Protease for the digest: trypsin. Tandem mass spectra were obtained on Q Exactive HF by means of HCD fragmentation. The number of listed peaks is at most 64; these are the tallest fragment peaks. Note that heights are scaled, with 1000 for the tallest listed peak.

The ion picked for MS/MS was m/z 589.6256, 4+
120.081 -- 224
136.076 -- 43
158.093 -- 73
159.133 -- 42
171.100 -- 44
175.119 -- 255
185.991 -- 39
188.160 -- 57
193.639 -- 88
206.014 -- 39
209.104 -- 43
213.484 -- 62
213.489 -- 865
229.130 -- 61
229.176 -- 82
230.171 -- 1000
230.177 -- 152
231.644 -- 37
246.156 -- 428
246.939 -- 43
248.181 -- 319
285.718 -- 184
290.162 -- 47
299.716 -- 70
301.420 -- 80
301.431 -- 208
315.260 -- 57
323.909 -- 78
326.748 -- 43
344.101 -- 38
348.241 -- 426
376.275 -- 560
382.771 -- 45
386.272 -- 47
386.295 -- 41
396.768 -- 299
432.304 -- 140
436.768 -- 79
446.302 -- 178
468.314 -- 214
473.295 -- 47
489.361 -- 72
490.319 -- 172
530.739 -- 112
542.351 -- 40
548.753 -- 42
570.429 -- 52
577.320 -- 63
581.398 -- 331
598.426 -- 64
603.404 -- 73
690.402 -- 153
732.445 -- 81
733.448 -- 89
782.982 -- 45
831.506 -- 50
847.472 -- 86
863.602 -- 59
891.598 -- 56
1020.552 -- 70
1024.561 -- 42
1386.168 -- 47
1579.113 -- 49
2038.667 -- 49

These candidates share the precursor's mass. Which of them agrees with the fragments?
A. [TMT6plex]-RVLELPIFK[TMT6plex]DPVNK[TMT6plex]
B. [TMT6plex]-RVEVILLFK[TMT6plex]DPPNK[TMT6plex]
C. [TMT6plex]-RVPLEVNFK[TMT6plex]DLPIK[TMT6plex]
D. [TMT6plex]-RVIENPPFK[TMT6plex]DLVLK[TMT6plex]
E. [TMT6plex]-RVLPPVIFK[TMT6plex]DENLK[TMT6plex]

The answer is E, [TMT6plex]-RVLPPVIFK[TMT6plex]DENLK[TMT6plex]. Tally of matched b and y ions: 6 for A, 4 for B, 5 for C, 6 for D and 13 for E.

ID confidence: 0.99
Peaks accounted for:
120.081 → immonium F
193.639 → b1^2
230.171 → cleaved tag
299.716 → b3^2
348.241 → b4^2
376.275 → y1
386.272 → b1
396.768 → b5^2
446.302 → b6^2
468.314 → b2-NH3
489.361 → y2
570.429 → a3
581.398 → b3-NH3
598.426 → b3
603.404 → y3
732.445 → y4
733.448 → IFK[TMT6plex]D internal
847.472 → y5
863.602 → a6
891.598 → b6